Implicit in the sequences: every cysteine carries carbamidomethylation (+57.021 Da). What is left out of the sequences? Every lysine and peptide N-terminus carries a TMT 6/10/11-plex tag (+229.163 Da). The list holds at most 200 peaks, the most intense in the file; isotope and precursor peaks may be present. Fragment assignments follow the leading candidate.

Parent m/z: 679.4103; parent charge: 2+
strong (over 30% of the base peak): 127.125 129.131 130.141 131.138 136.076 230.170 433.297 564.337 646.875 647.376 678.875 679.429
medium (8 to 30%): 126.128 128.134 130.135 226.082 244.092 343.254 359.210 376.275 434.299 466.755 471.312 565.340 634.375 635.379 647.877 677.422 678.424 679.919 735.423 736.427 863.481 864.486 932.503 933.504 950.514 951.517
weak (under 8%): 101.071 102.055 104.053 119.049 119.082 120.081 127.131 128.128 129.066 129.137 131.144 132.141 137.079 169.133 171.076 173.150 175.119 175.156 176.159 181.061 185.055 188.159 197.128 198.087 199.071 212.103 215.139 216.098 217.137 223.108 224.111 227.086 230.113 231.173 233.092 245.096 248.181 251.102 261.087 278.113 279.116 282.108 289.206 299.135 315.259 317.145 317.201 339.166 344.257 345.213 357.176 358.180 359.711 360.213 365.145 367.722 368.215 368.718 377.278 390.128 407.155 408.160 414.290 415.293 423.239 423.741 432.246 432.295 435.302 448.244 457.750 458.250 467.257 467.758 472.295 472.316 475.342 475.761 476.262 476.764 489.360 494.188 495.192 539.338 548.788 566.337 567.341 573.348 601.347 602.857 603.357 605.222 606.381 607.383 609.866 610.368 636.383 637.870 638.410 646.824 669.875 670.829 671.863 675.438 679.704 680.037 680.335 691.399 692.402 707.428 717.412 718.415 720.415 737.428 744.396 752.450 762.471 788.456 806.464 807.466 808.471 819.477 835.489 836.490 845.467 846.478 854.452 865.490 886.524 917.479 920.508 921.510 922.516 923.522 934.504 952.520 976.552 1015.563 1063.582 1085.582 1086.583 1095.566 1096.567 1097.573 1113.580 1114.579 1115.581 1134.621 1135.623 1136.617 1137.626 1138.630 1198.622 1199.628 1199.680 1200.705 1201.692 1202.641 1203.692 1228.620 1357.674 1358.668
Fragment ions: y1 = 376.275, y2 = 539.338, y3 = 638.410, y5 = 886.524, y6 = 1015.563, b1 = 343.254, b2 = 472.295, b3 = 573.348, b4 = 720.415, b5 = 819.477, a1 = 315.259, imm E = 102.055, imm F = 120.081, imm Y = 136.076, whole tag = 230.170, reporter ion = 126.128, reporter ion = 127.125, reporter ion = 127.131, reporter ion = 128.128, reporter ion = 128.134, reporter ion = 129.131, reporter ion = 129.137, reporter ion = 130.135, reporter ion = 130.141, reporter ion = 131.138, reporter ion = 131.144, reporter ion isotope = 132.141, imm Y isotope = 137.079, whole tag isotope = 231.173, b1 isotope = 344.257, y1 isotope = 377.278
Proposed sequence: LETFVYK
Confidence: 90%
Mods: only the fixed ones
Mass error: +0.1 ppm
Matched intensity: 28%
Bond coverage: 6 of 6
Measured neutral mass: 1356.806 Da
Residues whose order the peaks leave open: none
Probable second peptide in the scan: IAGYTQSYNELMGK, 3+, precursor 678.37. Ions: b2 = 414.290, y2 = 433.297, b3 = 471.312, y3 = 564.337, b4 = 634.375, y4 = 677.422, b5 = 735.423, y5 = 806.464, b6 = 863.481, y6 = 920.508, b7 = 950.514, b8 = 1113.580

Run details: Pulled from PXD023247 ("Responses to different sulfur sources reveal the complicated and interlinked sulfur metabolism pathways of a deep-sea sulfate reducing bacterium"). The specimen is from Oceanidesulfovibrio marinus. The sample: run type: fraction series; strain: CS1; material: cells. Digestion of the proteins employed trypsin. These are HCD spectra acquired on Q Exactive Plus.